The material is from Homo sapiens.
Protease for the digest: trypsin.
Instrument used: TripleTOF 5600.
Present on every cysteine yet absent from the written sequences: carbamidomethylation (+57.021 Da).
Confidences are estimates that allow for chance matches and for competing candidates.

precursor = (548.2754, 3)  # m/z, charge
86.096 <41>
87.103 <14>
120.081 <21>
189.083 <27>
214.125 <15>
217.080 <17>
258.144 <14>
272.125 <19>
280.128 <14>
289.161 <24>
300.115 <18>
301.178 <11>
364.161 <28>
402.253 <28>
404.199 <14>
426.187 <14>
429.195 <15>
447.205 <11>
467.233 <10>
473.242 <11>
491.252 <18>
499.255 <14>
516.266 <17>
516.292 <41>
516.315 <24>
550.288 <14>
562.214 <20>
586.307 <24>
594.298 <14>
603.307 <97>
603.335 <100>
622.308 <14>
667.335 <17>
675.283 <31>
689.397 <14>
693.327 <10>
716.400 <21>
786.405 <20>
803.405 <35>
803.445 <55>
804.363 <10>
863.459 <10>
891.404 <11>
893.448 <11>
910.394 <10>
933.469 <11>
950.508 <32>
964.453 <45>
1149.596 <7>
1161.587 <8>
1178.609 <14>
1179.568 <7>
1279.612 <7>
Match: DTTFDLFSISNINR (90%)
PTMs: none
Precursor mass error: +2.7 ppm
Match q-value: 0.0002
Organism: Homo sapiens
Order not shown by the fragments: D1-T2, T3-F4, D5-L6, I9-S10, N13-R14
What each peak is: y7 803.445, imm L/I 86.096, y4 516.292, y8 950.508, y3 402.253, y2 289.161, y6 716.400, imm F 120.081, b5-H2O 562.214, y7-NH3 786.405, b3-H2O 300.115, b2 217.080, y4-NH3 499.255, y10 1178.609, y8-NH3 933.469, y10-NH3 1161.587